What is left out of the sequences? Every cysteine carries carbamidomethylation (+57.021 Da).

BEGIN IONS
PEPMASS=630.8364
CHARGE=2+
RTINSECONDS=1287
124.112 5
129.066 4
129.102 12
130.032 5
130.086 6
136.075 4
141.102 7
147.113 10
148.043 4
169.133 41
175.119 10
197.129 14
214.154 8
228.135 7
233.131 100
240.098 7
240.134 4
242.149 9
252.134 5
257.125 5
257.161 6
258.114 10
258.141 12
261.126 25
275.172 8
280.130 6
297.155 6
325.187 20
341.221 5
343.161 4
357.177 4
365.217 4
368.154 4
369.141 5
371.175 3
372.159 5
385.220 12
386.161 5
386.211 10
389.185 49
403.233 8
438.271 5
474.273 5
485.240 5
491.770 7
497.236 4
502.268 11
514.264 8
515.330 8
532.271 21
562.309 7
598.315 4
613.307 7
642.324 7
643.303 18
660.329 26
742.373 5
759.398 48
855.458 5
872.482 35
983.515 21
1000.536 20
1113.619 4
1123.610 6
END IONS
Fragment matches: y1+ = 147.113, y2+ = 275.172, y3+ = 403.233, y4+ = 532.271, y5+ = 660.329, y6+ = 759.398, y7+ = 872.482, y8+ = 1000.536, y9+ = 1113.619, b2+ = 261.126, b3+ = 389.185, b4+ = 502.268, y1-H2O+ = 129.102, y1-NH3+ = 130.086, y2-H2O+ = 257.161, y2-NH3+ = 258.141, y3-H2O+ = 385.220, y4-H2O+ = 514.264, y5-H2O+ = 642.324, y5-NH3+ = 643.303, y6-NH3+ = 742.373, y7-NH3+ = 855.458, y8-NH3+ = 983.515, y8-H2O++ = 491.770, b2-CH4SO+ = 197.129, b3-CH4SO+ = 325.187, b3-H2O+ = 371.175, b3-NH3+ = 372.159, b4-CH4SO+ = 438.271, b4-NH3+ = 485.240, a2+ = 233.131, a4+ = 474.273, int. LQ-CO = 214.154, int. VQ = 228.135, int. LQ = 242.149, int. QQ = 257.125, int. VQE = 357.177
Assignment: M[Oxidation]LQIVQEQQK
Confidence: 99%
Formula: C53H93N15O18S
Share of listed intensity explained: 75%
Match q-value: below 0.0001
Precursor neutral mass: 1259.658 Da

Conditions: The digesting enzyme was trypsin. Note that the data were acquired on Q Exactive with HCD fragmentation.